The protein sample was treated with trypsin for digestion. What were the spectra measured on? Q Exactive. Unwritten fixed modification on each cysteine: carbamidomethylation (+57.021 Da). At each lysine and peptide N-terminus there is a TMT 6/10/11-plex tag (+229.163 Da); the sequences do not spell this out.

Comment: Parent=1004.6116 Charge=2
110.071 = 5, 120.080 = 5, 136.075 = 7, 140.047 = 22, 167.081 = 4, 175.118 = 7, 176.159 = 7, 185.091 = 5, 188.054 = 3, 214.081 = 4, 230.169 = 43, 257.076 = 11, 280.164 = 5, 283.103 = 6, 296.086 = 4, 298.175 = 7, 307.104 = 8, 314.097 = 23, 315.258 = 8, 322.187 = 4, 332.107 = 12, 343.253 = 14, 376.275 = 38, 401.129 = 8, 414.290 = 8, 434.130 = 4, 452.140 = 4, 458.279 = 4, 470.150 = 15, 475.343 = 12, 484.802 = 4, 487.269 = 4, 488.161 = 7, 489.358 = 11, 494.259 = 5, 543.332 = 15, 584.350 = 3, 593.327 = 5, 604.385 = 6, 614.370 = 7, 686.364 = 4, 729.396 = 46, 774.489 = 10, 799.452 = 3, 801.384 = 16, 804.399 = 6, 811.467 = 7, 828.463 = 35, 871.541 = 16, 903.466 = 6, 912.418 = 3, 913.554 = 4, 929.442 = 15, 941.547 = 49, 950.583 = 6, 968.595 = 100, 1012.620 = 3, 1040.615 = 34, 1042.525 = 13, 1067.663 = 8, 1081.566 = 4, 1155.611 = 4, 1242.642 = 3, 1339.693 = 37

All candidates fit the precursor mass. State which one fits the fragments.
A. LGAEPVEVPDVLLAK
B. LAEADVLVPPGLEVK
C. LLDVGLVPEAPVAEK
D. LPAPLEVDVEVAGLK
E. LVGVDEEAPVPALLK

LAEADVLVPPGLEVK, choice B.

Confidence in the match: almost certain
Peak assignments:
cleaved tag 230.169
a1 315.258
b1 343.253
y1 376.275
b2 414.290
y2 475.343
y7 2+ 484.802
int PPGLE 494.259
b3 543.332
int PPGLEV 593.327
y3 604.385
b4 614.370
b5 729.396
y5 774.489
b6 828.463
y6 871.541
a7 913.554
b7 941.547
y7-H2O 950.583
y7 968.595
a8 1012.620
b8 1040.615
y8 1067.663